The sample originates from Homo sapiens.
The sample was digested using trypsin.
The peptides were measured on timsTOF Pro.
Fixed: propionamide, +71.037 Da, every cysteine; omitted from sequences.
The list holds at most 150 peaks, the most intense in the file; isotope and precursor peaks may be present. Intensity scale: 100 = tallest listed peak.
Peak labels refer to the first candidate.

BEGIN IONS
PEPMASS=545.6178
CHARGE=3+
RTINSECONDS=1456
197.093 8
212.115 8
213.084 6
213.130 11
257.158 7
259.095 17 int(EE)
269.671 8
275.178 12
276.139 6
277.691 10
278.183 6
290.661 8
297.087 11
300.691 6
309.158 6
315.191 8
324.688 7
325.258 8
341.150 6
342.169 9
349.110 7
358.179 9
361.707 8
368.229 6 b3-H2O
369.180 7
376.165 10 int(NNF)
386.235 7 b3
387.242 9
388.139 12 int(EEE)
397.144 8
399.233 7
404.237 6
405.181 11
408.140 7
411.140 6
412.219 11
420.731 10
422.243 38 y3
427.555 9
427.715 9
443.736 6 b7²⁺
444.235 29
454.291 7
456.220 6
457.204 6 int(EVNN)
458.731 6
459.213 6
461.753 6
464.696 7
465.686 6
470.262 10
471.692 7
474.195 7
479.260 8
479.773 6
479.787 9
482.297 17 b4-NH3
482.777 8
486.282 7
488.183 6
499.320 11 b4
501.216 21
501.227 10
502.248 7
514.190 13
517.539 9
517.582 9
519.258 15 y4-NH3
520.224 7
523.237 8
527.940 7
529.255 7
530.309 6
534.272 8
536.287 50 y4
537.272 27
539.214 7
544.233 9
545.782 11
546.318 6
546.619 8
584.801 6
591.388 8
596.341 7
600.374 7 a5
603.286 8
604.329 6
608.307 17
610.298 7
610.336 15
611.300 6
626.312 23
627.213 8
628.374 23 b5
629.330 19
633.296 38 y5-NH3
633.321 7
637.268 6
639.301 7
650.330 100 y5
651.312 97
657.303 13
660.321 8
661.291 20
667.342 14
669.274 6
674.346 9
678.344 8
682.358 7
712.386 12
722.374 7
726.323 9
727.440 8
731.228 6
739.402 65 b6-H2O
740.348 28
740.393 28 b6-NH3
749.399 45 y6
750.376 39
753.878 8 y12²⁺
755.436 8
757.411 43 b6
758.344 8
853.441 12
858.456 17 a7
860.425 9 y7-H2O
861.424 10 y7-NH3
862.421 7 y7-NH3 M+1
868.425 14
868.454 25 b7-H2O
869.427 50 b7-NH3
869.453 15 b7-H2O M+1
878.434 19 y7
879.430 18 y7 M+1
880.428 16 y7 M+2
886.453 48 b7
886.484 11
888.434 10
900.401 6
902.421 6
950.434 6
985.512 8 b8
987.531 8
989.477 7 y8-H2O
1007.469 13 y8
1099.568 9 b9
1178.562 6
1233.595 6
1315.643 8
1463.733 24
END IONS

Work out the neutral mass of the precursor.
1633.832 Da, obtained as 3 × (m/z − 1.00728).

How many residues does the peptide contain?
Its length is 13 residues.

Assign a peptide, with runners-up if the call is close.
KKELEEEVNNFQK - confident